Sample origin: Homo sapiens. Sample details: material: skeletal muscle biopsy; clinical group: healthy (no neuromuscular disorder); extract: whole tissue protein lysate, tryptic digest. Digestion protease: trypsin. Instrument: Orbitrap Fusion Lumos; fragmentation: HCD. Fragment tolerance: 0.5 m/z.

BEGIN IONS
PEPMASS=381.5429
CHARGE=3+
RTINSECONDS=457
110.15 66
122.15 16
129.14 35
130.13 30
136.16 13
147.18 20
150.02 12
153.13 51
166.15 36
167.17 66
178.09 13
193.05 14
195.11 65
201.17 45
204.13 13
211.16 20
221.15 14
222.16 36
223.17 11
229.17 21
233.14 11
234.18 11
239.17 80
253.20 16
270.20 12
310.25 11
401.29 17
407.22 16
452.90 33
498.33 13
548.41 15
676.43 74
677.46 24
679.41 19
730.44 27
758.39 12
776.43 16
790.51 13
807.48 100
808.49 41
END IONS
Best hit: THPMLRPYK
Probability correct: 0.99
Mods: none; Error: +0.2 ppm; Backbone bonds with an ion: 6 of 8; Protein match: Ryanodine receptor 1 (RYR1, P21817); Stretches of unproven order: T1-H2, L5-R6
Fragment annotation:
y1: 147.18
y2: 310.25
y3: 407.22
y3++: 204.13
y5: 676.43
y6: 807.48
y7++: 452.90
b2: 239.17
y1-H2O: 129.14
b2-H2O: 221.15
a2: 211.16
imm H: 110.15
imm Y: 136.16
y5 isotope: 677.46
y6 isotope: 808.49